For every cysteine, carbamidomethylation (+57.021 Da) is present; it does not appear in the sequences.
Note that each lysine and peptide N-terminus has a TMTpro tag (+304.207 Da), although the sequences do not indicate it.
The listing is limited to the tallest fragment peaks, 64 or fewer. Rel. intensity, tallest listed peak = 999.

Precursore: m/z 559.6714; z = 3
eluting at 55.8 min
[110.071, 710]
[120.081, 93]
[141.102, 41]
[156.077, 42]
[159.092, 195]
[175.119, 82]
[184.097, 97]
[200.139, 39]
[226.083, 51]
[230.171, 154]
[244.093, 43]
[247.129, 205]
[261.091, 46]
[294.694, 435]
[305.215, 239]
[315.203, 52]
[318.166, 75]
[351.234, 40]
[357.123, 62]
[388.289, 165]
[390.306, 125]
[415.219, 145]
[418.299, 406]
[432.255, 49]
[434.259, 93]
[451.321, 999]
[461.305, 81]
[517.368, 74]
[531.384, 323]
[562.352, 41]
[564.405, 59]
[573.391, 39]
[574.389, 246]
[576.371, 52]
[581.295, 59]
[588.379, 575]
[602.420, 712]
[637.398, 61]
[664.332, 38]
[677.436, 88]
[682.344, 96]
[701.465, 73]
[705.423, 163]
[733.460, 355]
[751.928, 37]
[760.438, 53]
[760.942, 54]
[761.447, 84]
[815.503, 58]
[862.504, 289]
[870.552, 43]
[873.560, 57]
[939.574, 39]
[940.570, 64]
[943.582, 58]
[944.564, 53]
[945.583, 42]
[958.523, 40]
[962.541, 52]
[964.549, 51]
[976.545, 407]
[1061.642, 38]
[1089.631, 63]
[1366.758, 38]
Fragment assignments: 451.321 = y1 +K; 588.379 = y2 +H; 294.694 = y2(2+); 701.465 = y3 +I; 351.234 = y3(2+); 815.503 = y4 +N; 418.299 = b1 +L; 531.384 = b2 +L; 602.420 = b3 +A; 733.460 = b4 +M; 862.504 = b5 +E; 976.545 = b6 +N; 1089.631 = b7 +I; 390.306 = a1; 1061.642 = a7; 226.083 = int EN-H2O; 244.093 = int EN; 261.091 = int ME; 110.071 = imm. H; 305.215 = whole tag
Putative IDs:
- LLAMENIHK, 0.99
PTMs: only the fixed ones; Calculated monoisotopic mass: 1675.9940 Da; Explained intensity: 63%; Cleavages seen: 8 of 8; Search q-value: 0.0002; From protein: Ninein (NIN, Q8N4C6); Residues: 987-995; Observed mass: 1675.992 Da; Order not fixed by the main ion series: none

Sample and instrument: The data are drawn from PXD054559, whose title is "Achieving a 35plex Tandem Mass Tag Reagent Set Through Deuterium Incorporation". Origin (species): Homo sapiens. Proteolytic enzyme: trypsin. Fragmented by HCD.